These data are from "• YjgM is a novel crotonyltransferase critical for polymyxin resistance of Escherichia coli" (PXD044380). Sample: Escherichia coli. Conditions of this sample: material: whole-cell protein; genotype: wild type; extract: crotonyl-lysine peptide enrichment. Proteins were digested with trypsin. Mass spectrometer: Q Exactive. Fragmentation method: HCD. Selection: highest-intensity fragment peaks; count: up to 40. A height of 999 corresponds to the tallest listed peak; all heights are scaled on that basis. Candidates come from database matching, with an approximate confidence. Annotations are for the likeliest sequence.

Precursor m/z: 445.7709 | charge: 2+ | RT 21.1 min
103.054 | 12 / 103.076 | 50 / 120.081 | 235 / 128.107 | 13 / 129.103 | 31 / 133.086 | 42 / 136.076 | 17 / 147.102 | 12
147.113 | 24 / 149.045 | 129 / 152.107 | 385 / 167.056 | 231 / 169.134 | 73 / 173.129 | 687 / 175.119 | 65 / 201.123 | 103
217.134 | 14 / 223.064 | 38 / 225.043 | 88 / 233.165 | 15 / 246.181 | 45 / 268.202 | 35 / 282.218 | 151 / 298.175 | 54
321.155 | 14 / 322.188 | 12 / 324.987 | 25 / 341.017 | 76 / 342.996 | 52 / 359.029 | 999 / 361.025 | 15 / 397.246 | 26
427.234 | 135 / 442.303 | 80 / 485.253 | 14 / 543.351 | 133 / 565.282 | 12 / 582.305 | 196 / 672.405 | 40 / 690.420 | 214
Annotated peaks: 147.113 is y1, 246.181 is y2, 442.303 is y3, 543.351 is y4, 690.420 is y5, 201.123 is b2, 129.103 is y1-H2O, 672.405 is y5-H2O, 173.129 is a2, 397.246 is internal TK[Crotonyl]V, 120.081 is F immonium
Top hit: SLFTK[Crotonyl]VK
Certainty: 99%
Could also be: nothing close
PTMs: crotonylation on K5; Elemental formula: C43H71N9O11; Calculated mass: 889.5273 Da; Matched intensity: 35%; Bonds covered: 5 of 6; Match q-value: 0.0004; Protein: Ribosomal RNA large subunit methyltransferase E (rlmE, P0C0R8); Precursor neutral mass: 889.527 Da